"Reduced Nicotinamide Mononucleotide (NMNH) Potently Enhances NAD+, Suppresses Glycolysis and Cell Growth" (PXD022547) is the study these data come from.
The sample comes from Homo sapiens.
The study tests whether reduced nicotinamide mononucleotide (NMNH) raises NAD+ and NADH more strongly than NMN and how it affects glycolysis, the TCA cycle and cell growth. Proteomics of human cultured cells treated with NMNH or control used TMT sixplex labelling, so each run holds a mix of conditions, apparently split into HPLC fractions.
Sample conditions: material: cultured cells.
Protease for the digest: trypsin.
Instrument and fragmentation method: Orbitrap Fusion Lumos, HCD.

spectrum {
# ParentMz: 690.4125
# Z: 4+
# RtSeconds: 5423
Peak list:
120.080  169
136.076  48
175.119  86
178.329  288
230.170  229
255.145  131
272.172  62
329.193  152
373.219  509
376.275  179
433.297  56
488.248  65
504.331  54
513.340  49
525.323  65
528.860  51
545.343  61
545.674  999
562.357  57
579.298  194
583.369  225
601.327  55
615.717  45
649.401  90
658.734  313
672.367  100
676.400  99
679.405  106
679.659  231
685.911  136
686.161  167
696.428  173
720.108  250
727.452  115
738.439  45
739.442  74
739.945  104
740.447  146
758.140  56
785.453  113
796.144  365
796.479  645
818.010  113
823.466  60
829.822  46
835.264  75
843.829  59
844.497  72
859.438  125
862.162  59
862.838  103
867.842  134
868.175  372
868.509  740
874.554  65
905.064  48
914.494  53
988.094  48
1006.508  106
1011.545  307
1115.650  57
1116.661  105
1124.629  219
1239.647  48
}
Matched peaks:
- Imm-F, 120.08
- y1, 175.12
- whole tag, 230.17
- y2-NH3, 255.15
- y2, 272.17
- y3, 373.22
- y4, 488.25
- b5^2, 525.32
- b8^3, 545.67
- b3, 579.30
- b9^3, 583.37
- y5, 601.33
- b10^3, 615.72
- b11^3, 658.73
- y6, 672.37
- precursor-H2O^4, 685.91
- precursor-NH3^4, 686.16
- b12^3, 696.43
- b13^3, 720.11
- y15^3, 727.45
- y7, 785.45
- b15^3, 796.14
- b15^3 iso1, 796.48
- b8^2, 818.01
- b16^3, 829.82
- b9^2, 874.55
- y8, 914.49
- y9, 1011.55
- y10, 1124.63
- y11, 1239.65
Suggested sequence: [+229.1629]-SFDK[+229.1629]LLK[+229.1629]DLPELALDTPR
Reliability: almost certain
Elemental formula: C118[13C]12H215N26[15N]3O35; Theoretical neutral mass: 2757.6249 Da; Precursor mass error: -1.5 ppm; Explained intensity: 60%; Backbone bonds with an ion: 13 of 17; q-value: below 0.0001; Protein: Programmed cell death protein 4 (PDCD4, Q53EL6); Residues: 239-256
Likely co-fragmented peptide: [+229.1629]-LDENSAFLQFNWK[+229.1629] (3+, m/z 690.71): y1 376.28, y2 562.36, y3 676.40, y4 823.47, b6 859.44, b7 1006.51